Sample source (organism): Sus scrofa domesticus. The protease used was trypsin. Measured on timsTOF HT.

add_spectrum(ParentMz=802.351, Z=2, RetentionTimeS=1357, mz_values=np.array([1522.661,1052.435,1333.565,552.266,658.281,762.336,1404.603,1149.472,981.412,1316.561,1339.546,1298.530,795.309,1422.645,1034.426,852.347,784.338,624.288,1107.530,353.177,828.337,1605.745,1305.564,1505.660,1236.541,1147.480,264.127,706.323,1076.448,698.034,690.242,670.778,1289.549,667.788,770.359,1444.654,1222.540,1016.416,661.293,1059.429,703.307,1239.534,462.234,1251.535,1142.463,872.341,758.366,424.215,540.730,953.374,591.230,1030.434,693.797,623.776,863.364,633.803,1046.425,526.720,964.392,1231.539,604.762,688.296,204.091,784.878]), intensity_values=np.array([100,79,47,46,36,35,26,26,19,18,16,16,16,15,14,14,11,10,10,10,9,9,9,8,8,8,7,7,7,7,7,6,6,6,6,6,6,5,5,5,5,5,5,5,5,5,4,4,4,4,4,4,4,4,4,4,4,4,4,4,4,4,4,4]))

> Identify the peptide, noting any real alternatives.
  SAVGFNEM(+15.99)EAPTTAY, probability 0.99

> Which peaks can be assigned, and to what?
1052.44,b10
1333.57,b13-H2O
552.27,y5
1404.60,b14-H2O
1149.47,b11
981.41,b9
1422.65,b14
1034.43,b10-H2O
852.35,b8
1289.55,y11
462.23,b5
1142.46,y10
688.30,b7-NH3

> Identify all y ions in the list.
y5, y10 and y11.

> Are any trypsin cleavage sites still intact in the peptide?
None.